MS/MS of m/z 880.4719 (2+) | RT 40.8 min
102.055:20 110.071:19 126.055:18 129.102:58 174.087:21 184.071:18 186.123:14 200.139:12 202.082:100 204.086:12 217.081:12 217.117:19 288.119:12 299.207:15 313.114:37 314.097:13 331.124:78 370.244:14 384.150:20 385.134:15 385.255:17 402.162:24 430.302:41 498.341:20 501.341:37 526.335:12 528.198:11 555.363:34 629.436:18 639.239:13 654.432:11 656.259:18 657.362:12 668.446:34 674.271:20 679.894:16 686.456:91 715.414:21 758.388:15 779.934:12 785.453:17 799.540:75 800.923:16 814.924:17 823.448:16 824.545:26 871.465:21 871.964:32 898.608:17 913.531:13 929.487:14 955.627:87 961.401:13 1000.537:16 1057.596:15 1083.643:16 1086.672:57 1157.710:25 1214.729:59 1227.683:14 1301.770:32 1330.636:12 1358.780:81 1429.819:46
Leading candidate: NSEAGSGAMGVLGKAKGLL
Probability correct: 0.99
Also possible: none
Modifications: none; Elemental formula: C74H130N22O25S; Calculated monoisotopic mass: 1758.9298 Da; Explained intensity: 76%; Precursor neutral mass: 1758.929 Da
Ion assignments: 102.055 (E immonium), 174.087 (a2), 184.071 (b2-H2O), 186.123 (int. GK), 200.139 (int. KA), 202.082 (b2), 217.081 (int. SE), 288.119 (int. SEA), 299.207 (int. LGK), 313.114 (b3-H2O), 314.097 (b3-NH3), 331.124 (b3), 370.244 (int. LGKA), 384.150 (b4-H2O), 385.134 (b4-NH3), 385.255 (int. GKAK), 402.162 (b4), 430.302 (y4), 501.341 (y5), 528.198 (b6-H2O), 629.436 (y6), 656.259 (b8-H2O), 674.271 (b8), 679.894 (y15²⁺), 686.456 (y7), 715.414 (y16²⁺), 758.388 (b17²⁺), 779.934 (y17²⁺), 799.540 (y8), 814.924 (b18²⁺), 823.448 (y18²⁺), 871.465 (p-H2O²⁺), 871.964 (p-NH3²⁺), 898.608 (y9), 955.627 (y10), 961.401 (b11), 1086.672 (y11), 1157.710 (y12), 1214.729 (y13), 1301.770 (y14), 1330.636 (b15), 1358.780 (y15), 1429.819 (y16)

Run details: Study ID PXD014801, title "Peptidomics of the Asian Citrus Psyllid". Sample organism: Diaphorina citri. Prep note: protease digestion skipped. What were the spectra measured on? Orbitrap Fusion Lumos.